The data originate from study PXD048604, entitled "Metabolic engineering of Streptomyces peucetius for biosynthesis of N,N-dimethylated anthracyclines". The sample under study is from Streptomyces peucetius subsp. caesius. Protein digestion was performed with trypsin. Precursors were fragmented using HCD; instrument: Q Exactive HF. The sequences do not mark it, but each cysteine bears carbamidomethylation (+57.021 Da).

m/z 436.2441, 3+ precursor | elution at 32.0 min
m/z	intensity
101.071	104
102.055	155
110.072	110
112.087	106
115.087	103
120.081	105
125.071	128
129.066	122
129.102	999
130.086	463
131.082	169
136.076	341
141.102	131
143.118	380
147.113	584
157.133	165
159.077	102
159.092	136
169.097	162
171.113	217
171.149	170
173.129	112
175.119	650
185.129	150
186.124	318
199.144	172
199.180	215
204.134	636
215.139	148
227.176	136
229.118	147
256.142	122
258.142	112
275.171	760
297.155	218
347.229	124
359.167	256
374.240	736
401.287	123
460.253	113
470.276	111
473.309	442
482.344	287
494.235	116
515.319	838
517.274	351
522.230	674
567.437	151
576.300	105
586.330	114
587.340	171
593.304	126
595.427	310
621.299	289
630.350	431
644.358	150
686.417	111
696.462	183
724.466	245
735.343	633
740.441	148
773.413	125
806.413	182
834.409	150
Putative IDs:
- SRDYVNVVVAGK [0.99]
Theoretical neutral mass: 1305.7041 Da
Precursor error: +4.9 ppm
Backbone bonds with an ion: 9 of 11
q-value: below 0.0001
Order not fixed by the main ion series: S1-D3
Peak annotations: 147.113 is y1; 204.134 is y2; 275.171 is y3; 374.240 is y4; 473.309 is y5; 686.417 is y7; 359.167 is b3; 522.230 is b4; 621.299 is b5; 735.343 is b6; 834.409 is b7; 129.102 is y1-18; 130.086 is y1-17; 186.124 is y2-18; 258.142 is y3-17; 494.235 is a4; 593.304 is a5; 806.413 is a7; 112.087 is Imm-R-17; 136.076 is Imm-Y